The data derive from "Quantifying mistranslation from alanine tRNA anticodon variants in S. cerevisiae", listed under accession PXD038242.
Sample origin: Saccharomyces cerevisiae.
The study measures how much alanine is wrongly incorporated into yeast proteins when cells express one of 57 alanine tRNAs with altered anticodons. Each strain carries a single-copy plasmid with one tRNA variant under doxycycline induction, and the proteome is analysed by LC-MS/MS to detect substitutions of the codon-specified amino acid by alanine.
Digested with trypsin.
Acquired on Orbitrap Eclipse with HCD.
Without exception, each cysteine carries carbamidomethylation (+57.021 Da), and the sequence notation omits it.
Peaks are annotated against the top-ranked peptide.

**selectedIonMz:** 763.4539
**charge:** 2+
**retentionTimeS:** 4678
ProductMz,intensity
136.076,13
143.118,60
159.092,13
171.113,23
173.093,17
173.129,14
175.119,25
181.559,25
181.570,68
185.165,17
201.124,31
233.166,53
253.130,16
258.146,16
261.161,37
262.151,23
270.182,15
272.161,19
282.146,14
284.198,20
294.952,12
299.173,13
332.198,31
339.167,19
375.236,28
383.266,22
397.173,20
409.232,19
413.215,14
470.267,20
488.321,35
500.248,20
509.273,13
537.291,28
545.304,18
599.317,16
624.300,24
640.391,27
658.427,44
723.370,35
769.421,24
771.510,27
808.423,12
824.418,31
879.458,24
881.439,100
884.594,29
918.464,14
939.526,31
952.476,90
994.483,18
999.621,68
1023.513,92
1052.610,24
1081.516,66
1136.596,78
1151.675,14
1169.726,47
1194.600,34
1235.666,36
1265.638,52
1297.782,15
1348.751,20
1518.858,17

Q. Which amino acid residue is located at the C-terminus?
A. Arginine, symbol R.

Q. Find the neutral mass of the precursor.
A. Result 1524.893 Da; calc: (m/z − 1.00728) × 2.

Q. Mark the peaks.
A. 175.12 y1 +R; 262.15 y2 +S; 375.24 y3 +I; 488.32 y4 +I; 658.43 y5 +K(+42.01); 771.51 y6 +L; 884.59 y7 +L; 999.62 y8 +D; 1169.73 y9 +K(+42.01); 1297.78 y10 +Q; 1151.68 b9; 640.39 y10-H2O++; 339.17 b3-H2O; 509.27 b4-H2O; 624.30 b5-H2O; 201.12 a2; 143.12 imm. K(ac)

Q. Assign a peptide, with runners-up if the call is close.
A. EVQK(+42.01)DLLK(+42.01)IISR [90%]

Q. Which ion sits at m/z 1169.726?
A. The peak at m/z 1169.726 is y9: the last 9 residues (KDLLKIISR), charge 1+.

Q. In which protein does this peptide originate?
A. RNA exonuclease 1 (RNH70, P53331), residues 290 to 301.

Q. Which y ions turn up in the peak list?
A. y1, y2, y3, y4, y5, y6, y7, y8, y9 and y10.

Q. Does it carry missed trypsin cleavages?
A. Zero.